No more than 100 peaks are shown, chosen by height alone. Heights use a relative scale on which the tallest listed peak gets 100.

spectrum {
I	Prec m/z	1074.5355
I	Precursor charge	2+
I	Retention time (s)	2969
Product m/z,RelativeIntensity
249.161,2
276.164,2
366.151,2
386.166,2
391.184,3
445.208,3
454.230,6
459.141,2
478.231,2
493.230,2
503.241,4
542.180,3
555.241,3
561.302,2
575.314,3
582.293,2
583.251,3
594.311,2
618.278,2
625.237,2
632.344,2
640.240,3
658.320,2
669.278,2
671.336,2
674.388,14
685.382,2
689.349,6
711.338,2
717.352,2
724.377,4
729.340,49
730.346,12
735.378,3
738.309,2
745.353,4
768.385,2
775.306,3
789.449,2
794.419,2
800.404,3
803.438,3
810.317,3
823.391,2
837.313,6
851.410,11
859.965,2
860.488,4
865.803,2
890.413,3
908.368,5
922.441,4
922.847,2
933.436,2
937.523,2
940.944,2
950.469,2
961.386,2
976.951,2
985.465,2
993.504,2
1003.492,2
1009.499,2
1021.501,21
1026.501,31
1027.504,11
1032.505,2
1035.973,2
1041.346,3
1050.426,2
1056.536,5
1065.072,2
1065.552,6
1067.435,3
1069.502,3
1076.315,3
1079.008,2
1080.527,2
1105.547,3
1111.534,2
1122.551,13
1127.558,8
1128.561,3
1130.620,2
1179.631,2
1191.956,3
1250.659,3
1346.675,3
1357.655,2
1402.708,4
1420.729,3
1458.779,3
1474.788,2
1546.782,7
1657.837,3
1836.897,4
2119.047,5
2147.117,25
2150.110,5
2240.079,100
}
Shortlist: {"YITDMGGIAVTPSIPEVQQE": 0.90}
Modifications: none; Elemental formula: C94H150N22O33S; Precursor error: +5.0 ppm; Share of listed intensity explained: 35%; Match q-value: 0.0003; Source protein: Ferritin (SAMN05444388_109126, A0A1M5S586); Residues: 69-88; Observed mass: 2147.056 Da; Cleavage: one end was not made by the enzyme; Order taken from the database: Y1-D4, M5-G7, P12-I14, P15-E16, V17-E20
Annotation: 249.161 a2 | 386.166 y3-H2O | 454.230 PEVQ internal | 493.230 b4 | 503.241 y4 | 711.338 y6-H2O | 729.340 y6 | 730.346 y6 13C | 738.309 b7 | 851.410 b8 | 922.441 b9 | 993.504 a10 | 1003.492 b10-H2O | 1009.499 y9-NH3 | 1021.501 b10 | 1026.501 y9 | 1027.504 y9 13C | 1122.551 b11 | 1127.558 y10 | 1128.561 y10 13C

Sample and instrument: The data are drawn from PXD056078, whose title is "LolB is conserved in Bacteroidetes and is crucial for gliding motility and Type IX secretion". The sample derives from Flavobacterium johnsoniae. Enzyme used for proteolysis: trypsin. Instrument = timsTOF Pro.